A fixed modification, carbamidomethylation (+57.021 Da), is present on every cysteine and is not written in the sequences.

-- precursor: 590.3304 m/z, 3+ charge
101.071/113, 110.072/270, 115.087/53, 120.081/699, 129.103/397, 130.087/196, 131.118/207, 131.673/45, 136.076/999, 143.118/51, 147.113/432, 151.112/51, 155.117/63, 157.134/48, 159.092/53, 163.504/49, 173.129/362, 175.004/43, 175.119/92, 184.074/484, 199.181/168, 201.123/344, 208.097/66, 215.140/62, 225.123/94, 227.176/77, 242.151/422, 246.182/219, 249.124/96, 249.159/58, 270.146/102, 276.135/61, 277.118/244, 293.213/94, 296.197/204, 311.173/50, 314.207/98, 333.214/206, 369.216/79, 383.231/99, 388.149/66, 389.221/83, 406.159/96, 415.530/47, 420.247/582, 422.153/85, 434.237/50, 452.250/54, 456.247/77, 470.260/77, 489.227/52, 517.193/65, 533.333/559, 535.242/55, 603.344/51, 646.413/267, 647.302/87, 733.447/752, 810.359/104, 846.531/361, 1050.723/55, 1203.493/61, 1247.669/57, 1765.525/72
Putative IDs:
- LQFEEYLLSLISSVK, probability 0.99
Calculated monoisotopic mass: 1767.9659 Da; Precursor mass error: +2.0 ppm; Explained intensity: 74%; Residues whose order the peaks leave open: L1-Q2
What each peak is: imm Q = 101.071, imm F = 120.081, y1-H2O = 129.103, y1-NH3 = 130.087, imm Y = 136.076, y1 = 147.113, internal LS-CO = 173.129, internal LL-CO = 199.181, internal LS = 201.123, b2-NH3 = 225.123, internal LL = 227.176, b2 = 242.151, y2 = 246.182, internal FE-CO = 249.124, internal QF = 276.135, internal FE = 277.118, internal LLS-H2O = 296.197, internal LLS = 314.207, y3 = 333.214, internal FEE-H2O = 388.149, b3 = 389.221, internal FEE = 406.159, y4 = 420.247, y5 = 533.333, internal EEYL = 535.242, y6 = 646.413, b5 = 647.302, y7 = 733.447, b6 = 810.359, y8 = 846.531

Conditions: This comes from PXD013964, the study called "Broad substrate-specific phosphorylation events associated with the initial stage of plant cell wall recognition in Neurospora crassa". In terms of species, the sample is from Neurospora crassa. The sample: strain: FGSC 2489; genotype: wild type; medium: Vogel's salts, pre-grown on 2% sucrose; treatment: D-galacturonic acid + L-rhamnose; dose: 1 mM each; time: 2 minute. Digestion enzyme: trypsin. Instrument of acquisition: Q Exactive.